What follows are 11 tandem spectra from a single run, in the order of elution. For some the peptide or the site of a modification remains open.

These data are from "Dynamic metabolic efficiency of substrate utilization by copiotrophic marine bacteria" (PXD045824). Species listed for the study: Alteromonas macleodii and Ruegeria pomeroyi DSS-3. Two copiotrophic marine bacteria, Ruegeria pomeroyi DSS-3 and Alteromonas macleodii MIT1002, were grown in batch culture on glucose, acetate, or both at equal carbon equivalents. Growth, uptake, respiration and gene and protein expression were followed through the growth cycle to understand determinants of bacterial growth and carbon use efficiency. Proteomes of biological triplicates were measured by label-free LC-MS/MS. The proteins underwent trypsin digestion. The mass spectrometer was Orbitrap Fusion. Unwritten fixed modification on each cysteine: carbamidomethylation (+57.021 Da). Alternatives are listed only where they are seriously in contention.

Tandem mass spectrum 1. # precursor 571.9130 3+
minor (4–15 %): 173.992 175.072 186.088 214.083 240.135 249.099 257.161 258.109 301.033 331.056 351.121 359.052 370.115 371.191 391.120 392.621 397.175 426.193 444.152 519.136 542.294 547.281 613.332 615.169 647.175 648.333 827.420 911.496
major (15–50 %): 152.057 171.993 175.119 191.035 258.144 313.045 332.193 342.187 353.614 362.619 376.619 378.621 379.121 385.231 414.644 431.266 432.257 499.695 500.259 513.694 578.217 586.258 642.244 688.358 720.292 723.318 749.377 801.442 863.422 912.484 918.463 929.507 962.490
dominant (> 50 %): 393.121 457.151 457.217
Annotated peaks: none made
Call: not identified

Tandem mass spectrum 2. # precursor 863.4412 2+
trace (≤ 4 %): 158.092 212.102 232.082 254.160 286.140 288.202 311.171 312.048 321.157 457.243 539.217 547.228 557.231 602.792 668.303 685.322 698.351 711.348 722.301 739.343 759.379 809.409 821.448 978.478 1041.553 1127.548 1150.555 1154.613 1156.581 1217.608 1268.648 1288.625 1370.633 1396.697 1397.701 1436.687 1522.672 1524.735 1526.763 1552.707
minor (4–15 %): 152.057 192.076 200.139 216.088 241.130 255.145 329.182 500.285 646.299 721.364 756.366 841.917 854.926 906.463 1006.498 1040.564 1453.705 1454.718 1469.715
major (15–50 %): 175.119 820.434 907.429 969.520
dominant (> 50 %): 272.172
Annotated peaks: 175.12 y1+ +R; 272.17 y2+ +P; 547.23 y4+ +CD; 646.30 y5+ +V; 759.38 y6+ +I; 969.52 y8+ +PL; 1040.56 y9+ +A; 1154.61 y10+ +N; 1268.65 y11+ +N; 1396.70 y12+ +Q; 200.14 b2+ +AK; 329.18 b3+ +E; 457.24 b4+ +Q; 685.32 b6+ +NN; 756.37 b7+ +A; 1453.71 b13+; 158.09 y1-NH3+; 254.16 y2-H2O+; 255.15 y2-NH3+; 311.17 b3-H2O+; 668.30 b6-NH3+; 739.34 b7-NH3+; 1436.69 b13-NH3+; 698.35 int PLIVCD; 1397.70 y12+ iso1; 1454.72 b13+ iso1
Call: AKEQNNAPLIVCDPR selected as M+1 (prob. 0.90)

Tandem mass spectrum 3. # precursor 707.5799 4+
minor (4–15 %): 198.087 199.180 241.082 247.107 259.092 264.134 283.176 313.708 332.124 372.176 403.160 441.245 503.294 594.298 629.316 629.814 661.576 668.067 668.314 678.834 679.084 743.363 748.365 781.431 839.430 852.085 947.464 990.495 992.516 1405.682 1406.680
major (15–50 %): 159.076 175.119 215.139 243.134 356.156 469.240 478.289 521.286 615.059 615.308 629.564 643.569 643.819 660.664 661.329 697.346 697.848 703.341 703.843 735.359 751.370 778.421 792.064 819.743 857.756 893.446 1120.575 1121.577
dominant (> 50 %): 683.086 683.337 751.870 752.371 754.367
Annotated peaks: none made
Call: unknown

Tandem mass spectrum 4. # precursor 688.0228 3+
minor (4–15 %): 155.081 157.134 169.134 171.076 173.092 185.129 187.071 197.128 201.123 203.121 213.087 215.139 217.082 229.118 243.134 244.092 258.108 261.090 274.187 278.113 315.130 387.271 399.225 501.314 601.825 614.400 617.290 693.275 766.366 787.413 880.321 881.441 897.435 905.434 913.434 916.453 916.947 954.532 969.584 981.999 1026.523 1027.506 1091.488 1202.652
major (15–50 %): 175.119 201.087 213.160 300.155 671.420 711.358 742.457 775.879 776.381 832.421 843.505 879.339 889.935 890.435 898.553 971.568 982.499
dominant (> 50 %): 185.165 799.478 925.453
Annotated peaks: 175.12 y1+ +R; 501.31 y5+; 671.42 y7+ +AV; 742.46 y8+ +A; 787.41 y16-NH3++
Call: MGIAVSTVDMSDLAAVAAAIR (prob. 0.30)

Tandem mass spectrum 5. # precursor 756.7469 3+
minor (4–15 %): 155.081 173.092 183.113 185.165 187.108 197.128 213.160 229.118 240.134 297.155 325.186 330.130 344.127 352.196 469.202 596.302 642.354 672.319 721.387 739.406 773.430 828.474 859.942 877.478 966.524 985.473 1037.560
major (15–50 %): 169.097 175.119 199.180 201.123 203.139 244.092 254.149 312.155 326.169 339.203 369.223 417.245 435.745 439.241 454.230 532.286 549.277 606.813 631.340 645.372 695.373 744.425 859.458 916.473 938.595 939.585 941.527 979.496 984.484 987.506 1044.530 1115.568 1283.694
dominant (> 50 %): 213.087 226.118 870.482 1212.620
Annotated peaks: none made
Call: unassigned

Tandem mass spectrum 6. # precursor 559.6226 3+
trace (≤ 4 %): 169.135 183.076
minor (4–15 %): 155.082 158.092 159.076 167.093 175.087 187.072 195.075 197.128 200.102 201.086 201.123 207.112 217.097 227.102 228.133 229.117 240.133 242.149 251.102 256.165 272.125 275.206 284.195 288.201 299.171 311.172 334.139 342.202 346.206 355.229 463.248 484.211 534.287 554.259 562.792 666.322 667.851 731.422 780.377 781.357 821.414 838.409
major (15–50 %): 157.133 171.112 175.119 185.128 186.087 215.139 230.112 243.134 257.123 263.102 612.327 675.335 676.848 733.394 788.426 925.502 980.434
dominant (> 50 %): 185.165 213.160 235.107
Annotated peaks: none made
Call: unknown

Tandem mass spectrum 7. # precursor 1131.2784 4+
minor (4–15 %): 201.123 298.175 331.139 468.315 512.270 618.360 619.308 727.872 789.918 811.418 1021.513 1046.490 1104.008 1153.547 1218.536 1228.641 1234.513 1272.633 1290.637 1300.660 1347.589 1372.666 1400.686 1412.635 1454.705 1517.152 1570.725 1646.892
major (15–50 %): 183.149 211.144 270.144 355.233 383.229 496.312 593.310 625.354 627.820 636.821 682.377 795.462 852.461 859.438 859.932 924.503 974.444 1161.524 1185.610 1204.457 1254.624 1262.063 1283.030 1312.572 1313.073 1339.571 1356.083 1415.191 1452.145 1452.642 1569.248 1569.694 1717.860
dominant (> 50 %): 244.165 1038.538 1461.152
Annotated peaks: none made
Call: no reliable match

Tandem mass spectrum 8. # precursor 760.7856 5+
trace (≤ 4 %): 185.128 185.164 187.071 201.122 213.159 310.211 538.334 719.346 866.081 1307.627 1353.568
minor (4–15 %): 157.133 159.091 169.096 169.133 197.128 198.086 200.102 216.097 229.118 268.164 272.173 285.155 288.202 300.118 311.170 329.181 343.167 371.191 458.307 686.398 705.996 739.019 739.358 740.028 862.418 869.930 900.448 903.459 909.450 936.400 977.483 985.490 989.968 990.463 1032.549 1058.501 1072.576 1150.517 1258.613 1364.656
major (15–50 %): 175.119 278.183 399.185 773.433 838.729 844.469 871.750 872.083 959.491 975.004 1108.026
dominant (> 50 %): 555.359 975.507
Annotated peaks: none made
Call: not identified

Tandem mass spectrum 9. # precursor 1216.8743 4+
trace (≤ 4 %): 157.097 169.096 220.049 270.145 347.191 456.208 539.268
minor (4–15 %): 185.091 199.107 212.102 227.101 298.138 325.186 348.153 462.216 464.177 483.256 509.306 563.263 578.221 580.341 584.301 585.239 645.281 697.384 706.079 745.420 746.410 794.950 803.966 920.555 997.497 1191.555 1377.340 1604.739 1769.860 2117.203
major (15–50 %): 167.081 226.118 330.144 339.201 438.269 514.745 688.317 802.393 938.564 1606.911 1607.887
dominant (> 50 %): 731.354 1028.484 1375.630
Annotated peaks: none made
Call: not identified

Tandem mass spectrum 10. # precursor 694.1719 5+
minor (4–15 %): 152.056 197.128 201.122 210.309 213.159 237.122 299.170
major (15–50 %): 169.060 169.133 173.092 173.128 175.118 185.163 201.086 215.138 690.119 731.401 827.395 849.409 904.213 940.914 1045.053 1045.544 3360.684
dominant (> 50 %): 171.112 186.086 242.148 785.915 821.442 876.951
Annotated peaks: none made
Call: no peptide assigned

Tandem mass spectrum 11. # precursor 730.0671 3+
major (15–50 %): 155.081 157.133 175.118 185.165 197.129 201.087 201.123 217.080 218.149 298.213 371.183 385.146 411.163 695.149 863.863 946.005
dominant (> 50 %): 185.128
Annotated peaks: none made
Call: not identified